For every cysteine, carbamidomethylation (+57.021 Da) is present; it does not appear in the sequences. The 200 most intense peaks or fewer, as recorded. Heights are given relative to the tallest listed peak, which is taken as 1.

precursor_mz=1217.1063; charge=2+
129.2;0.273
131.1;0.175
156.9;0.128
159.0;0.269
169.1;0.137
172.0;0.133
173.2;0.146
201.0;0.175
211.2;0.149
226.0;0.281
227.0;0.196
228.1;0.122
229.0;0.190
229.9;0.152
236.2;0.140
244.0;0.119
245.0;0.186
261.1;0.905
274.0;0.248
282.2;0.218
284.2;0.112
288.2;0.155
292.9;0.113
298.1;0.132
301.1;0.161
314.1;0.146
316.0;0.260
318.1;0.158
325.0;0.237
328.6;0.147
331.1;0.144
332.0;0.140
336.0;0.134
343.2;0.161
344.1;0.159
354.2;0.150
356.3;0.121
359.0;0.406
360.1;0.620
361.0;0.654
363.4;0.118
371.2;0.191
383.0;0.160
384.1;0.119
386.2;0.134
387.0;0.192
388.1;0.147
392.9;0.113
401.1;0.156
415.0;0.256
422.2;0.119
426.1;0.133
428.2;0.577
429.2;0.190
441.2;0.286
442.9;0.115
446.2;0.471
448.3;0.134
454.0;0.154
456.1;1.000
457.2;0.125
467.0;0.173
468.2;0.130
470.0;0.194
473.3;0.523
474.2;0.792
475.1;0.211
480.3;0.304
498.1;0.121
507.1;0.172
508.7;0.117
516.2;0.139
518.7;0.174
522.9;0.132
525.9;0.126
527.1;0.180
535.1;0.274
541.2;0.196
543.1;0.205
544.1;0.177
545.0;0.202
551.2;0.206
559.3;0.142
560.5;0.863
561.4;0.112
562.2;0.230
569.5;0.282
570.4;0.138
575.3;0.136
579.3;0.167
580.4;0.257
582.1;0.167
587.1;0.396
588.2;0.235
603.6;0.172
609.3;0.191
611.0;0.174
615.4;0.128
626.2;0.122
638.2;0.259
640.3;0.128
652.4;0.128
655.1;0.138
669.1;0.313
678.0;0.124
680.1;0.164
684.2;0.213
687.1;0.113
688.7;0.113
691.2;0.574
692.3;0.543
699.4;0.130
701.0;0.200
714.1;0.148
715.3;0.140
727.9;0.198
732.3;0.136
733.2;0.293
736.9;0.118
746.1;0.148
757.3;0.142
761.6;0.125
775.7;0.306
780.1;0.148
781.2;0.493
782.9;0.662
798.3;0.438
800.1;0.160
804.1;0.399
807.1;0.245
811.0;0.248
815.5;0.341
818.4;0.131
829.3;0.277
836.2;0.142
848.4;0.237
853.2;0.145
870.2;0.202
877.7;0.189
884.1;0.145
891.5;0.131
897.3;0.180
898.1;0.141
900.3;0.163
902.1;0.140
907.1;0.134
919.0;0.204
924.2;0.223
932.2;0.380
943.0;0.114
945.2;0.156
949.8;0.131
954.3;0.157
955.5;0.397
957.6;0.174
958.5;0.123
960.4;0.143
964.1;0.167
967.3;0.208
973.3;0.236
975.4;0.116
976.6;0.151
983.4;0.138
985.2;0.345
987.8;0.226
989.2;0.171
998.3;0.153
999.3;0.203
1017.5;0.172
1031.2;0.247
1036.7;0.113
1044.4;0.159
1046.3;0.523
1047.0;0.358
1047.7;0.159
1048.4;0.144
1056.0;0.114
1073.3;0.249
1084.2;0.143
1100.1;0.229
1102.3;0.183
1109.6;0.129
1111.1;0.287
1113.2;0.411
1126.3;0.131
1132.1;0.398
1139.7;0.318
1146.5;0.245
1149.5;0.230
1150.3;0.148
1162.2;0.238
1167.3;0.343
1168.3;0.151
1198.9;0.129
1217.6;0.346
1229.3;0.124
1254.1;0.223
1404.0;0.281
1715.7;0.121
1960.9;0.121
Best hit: SASDILNNWATDVNQLMSLVNK
Conf.: 99%
Modifications: none; Molecular formula: C104H169N29O36S; Cleavages seen: 12 of 21; Precursor neutral mass: 2432.198 Da; Order taken from the database: S1-D4, W9-V13, N21-K22
Peak annotations:
261.1: y2
360.1: y3
473.3: y4
560.5: y5
691.2: y6
804.1: y7
932.2: y8
1046.3: y9
361.0: b4
474.2: b5
587.1: b6
815.5: b8
1960.9: b18
456.1: b5-H2O
684.2: b7-NH3
798.3: b8-NH3
983.4: b9-H2O
131.1: a2
446.2: a5
559.3: a6
1044.4: a10
457.2: b5-H2O iso1
475.1: b5 iso1
561.4: y5 iso1

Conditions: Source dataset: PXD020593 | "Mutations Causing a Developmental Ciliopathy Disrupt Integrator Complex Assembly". Organisms in this study: Drosophila melanogaster and Homo sapiens. Experimental condition: strain: S2. Proteolysis: trypsin. What were the spectra measured on? Orbitrap Fusion. Fragment m/z values are accurate only to about 0.5.